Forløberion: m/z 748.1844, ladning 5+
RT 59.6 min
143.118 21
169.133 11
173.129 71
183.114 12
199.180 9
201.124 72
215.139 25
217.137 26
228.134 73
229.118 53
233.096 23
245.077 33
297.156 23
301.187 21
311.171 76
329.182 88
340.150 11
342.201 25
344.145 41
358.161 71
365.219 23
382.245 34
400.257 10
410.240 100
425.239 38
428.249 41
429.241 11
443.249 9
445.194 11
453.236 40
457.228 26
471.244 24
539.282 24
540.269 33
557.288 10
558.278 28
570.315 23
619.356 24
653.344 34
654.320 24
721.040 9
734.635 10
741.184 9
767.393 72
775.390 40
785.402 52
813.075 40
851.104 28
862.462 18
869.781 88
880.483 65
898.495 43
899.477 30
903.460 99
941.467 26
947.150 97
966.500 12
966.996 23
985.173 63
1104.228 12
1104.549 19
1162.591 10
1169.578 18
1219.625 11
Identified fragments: 619.356 [y5+], 966.500 [y15++], 813.075 [y19+++], 869.781 [y21+++], 903.460 [y22+++], 947.150 [y23+++], 228.134 [b3+], 329.182 [b4+], 428.249 [b5+], 557.288 [b6+], 785.402 [b8+], 898.495 [b9+], 311.171 [b4-H2O+], 410.240 [b5-H2O+], 539.282 [b6-H2O+], 767.393 [b8-H2O+], 880.483 [b9-H2O+], 1169.578 [b12-H2O+], 301.187 [a4+], 400.257 [a5+], 173.129 [int(TV-CO)], 183.114 [int(TV-H2O)], 201.124 [int(TV)], 215.139 [int(LT)], 229.118 [int(VE)], 233.096 [int(MT)], 245.077 [int(ED)], 340.150 [int(EDL-H2O)], 342.201 [int(DLI)], 344.145 [int(VED)], 358.161 [int(EDL)], 443.249 [int(LTVE)], 445.194 [int(TVED)], 457.228 [int(VEDL)], 471.244 [int(WRQ)], 966.996 [y15++ isotope]
Best hit: GGLTVEDLIMTGINYLDTHSNFWRQQKPIYAR - high
Molecular formula: C168H258N46O49S | Calculated monoisotopic mass: 3735.8831 Da

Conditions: Sample source (organism): Homo sapiens. enzyme=trypsin. MS2 fragmentation method: HCD.